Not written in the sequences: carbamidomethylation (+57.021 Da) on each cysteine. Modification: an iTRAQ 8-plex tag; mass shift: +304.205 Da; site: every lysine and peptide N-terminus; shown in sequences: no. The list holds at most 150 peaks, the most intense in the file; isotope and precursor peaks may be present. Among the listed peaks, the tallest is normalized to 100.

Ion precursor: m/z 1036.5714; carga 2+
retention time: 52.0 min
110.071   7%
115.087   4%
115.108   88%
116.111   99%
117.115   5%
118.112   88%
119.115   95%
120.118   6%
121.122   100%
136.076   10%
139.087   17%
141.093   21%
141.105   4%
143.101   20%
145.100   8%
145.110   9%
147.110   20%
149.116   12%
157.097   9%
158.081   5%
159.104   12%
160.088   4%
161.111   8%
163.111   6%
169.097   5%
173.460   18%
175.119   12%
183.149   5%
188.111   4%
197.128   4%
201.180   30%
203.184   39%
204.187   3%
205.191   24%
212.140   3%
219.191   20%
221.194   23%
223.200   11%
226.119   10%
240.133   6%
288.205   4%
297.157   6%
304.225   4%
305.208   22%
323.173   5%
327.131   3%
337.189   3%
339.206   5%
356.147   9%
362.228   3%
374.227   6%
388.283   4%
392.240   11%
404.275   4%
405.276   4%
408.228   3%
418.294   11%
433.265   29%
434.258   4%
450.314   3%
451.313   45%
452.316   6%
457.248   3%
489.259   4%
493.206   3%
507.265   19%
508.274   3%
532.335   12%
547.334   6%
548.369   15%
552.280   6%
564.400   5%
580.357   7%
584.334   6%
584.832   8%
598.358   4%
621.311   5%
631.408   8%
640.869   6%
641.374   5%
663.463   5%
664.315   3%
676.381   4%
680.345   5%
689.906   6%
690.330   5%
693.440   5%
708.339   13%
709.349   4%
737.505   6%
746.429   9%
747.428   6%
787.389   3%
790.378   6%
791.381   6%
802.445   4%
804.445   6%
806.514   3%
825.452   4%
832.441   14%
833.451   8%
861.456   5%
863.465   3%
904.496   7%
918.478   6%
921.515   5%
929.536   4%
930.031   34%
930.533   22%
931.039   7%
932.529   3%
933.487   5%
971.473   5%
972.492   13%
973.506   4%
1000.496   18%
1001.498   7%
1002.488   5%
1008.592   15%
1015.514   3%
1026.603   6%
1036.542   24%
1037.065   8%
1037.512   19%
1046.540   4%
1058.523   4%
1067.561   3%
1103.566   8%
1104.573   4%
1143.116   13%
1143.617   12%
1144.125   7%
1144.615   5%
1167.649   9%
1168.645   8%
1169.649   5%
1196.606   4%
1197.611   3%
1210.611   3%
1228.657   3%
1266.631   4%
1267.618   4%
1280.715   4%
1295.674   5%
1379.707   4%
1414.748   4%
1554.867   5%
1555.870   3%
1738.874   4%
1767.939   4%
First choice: SN[+0.9840]GGSPIQGYIIEK
Assignment confidence: 99%
Alternatives: none in contention
PTMs: deamidation on N2; Molecular formula: C78[13C]14H150N22[15N]2O29; Bonds covered: 11 of 13; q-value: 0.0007; Measured neutral mass: 2071.128 Da; Residues whose order the peaks leave open: P6-I7
Peaks accounted for:
- 115.108: reporter
- 116.111: reporter
- 117.115: reporter
- 118.112: reporter
- 119.115: reporter
- 120.118: reporter
- 121.122: reporter
- 136.076: immonium Y
- 305.208: intact tag
- 392.240: b(1)
- 451.313: y(1)
- 452.316: y(1) iso1
- 489.259: b(2)-H2O
- 507.265: b(2)
- 580.357: y(2)
- 621.311: b(4)
- 680.345: a(5)
- 690.330: b(5)-H2O
- 693.440: y(3)
- 708.339: b(5)
- 746.429: y(11)-NH3++
- 787.389: b(6)-H2O
- 806.514: y(4)
- 832.441: y(13)-NH3++
- 918.478: b(7)
- 1008.592: y(6)-H2O
- 1026.603: y(6)
- 1046.540: b(8)
- 1103.566: b(9)
- 1104.573: b(9) iso1
- 1266.631: b(10)
- 1379.707: b(11)

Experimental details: The origin of the sample is Sus scrofa domesticus. Experimental condition: run type: fraction series; strain: Duroc x Landrace x Large White crossbred; material: longissimus dorsi skeletal muscle; multiplexed diets: control (1.31% lysine), lysine deficiency (0.83% lysine), lysine rescue, pooled reference; fraction: 12. The digestion used trypsin. MS instrument: Orbitrap Fusion | fragmentation: HCD.